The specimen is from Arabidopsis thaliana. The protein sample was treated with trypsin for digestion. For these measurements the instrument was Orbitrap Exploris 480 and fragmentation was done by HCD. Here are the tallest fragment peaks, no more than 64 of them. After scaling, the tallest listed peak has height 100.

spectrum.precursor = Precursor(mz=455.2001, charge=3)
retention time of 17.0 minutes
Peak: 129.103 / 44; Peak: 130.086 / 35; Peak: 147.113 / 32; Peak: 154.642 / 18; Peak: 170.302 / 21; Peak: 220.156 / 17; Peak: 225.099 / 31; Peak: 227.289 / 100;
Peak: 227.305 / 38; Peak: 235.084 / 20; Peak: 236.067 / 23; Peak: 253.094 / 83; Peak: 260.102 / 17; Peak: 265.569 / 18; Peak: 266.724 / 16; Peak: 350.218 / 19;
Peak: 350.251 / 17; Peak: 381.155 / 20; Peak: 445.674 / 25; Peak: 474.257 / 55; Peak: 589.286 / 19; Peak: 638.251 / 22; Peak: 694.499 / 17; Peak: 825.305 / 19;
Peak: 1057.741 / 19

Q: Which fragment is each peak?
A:
mz,ion
147.113,y(1)
474.257,y(4)
589.286,y(5)
253.094,b(2)
381.155,b(3)
638.251,b(6)
445.674,b(8)^2
129.103,y(1)-H2O
130.086,y(1)-NH3
235.084,b(2)-H2O
225.099,a(2)

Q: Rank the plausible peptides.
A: DHQEAGHDPTEK
Match confidence: very strong, 99%
Alternative assignments: none close

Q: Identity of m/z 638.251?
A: Ion b(6) is the peak at m/z 638.251: the first 6 residues (DHQEAG), charge 1+.

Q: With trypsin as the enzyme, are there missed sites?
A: Missed cleavages: none.

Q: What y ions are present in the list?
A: y1, y4 and y5.

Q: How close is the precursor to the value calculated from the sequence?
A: Calculated m/z: 455.2006; error: -1.1 ppm.